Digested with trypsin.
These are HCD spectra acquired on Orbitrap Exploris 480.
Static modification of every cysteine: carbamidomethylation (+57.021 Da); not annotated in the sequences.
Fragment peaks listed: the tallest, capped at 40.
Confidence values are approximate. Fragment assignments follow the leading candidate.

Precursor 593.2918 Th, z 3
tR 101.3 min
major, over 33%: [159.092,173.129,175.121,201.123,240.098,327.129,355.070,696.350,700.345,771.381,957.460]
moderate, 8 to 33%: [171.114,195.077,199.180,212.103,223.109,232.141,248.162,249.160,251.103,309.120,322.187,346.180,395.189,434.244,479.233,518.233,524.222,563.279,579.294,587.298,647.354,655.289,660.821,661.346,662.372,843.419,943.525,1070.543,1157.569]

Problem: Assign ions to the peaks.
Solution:
248.162,y2 +TK
434.244,y3 +W
563.279,y4 +E
700.345,y5 +H
771.381,y6 +A
957.460,y7 +W
479.233,y7²⁺
1070.543,y8 +L
1157.569,y9 +S
579.294,y9²⁺
660.821,y10²⁺ +Y
240.098,b2-H2O
327.129,b3-H2O
173.129,internal-SL-CO
201.123,internal-SL
223.109,internal-YS-CO
251.103,internal-YS
159.092,imm(W)

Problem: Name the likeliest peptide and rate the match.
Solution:
1. EQSLYSLWAHEWTK - 0.99

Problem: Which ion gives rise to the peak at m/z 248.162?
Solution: The ion y2 gives the peak at m/z 248.162; it corresponds to the last 2 residues (TK), charge 1+.

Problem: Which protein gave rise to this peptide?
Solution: Uncharacterized protein (A0A8R2AJ32), residues 108 to 121.

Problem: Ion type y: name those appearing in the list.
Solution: y2, y3, y4, y5, y6, y7, y8, y9 and y10.

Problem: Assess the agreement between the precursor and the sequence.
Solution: Error +3.6 ppm vs. calculated m/z 593.2897.